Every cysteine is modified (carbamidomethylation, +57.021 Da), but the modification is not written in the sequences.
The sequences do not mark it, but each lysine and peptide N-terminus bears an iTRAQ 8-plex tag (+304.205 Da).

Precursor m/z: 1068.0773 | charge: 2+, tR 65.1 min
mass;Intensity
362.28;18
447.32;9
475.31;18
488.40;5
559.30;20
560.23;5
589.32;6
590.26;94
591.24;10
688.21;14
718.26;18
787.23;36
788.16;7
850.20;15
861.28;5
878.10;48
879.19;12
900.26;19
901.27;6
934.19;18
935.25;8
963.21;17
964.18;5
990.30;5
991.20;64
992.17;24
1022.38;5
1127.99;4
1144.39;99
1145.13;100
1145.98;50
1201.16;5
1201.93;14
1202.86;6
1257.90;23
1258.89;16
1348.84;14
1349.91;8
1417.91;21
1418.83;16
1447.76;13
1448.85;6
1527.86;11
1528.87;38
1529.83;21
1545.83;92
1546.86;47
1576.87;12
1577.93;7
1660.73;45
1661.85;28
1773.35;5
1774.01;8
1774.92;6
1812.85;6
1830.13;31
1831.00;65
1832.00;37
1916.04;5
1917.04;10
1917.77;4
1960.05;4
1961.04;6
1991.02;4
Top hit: GIDQCIPLFVEAALER
Confidence: high
Calculated mass: 2134.1399 Da | Error: +0.1 ppm | Share of listed intensity explained: 66% | Cleavages seen: 12 of 15 | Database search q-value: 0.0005 | Neutral mass: 2134.140 Da
Ions assigned: 488.40 -> y4, 559.30 -> y5, 688.21 -> y6, 787.23 -> y7, 934.19 -> y8, 1144.39 -> y10, 1257.90 -> y11, 1417.91 -> y12, 1545.83 -> y13, 1660.73 -> y14, 1774.01 -> y15, 362.28 -> b1, 475.31 -> b2, 590.26 -> b3, 718.26 -> b4, 878.10 -> b5, 991.20 -> b6, 1348.84 -> b9, 1447.76 -> b10, 1576.87 -> b11, 1961.04 -> b15, 1527.86 -> y13-H2O, 861.28 -> b5-NH3, 447.32 -> a2, 850.20 -> a5, 560.23 -> y5 isotope, 591.24 -> b3 isotope, 788.16 -> y7 isotope, 879.19 -> b5 isotope, 935.25 -> y8 isotope, 992.17 -> b6 isotope, 1258.89 -> y11 isotope, 1349.91 -> b9 isotope, 1418.83 -> y12 isotope, 1448.85 -> b10 isotope, 1546.86 -> y13 isotope, 1577.93 -> b11 isotope, 1661.85 -> y14 isotope, 1774.92 -> y15 isotope

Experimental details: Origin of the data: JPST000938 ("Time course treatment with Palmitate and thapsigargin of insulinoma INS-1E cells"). This sample is of Rattus rattus origin. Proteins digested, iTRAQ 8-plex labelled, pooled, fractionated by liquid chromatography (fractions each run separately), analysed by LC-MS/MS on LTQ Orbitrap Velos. The sample: material: INS-1E insulinoma cells; strain: INS-1E. The proteins underwent trypsin digestion. Measured on LTQ Orbitrap Velos (CID). Fragment m/z values are accurate only to about 0.5.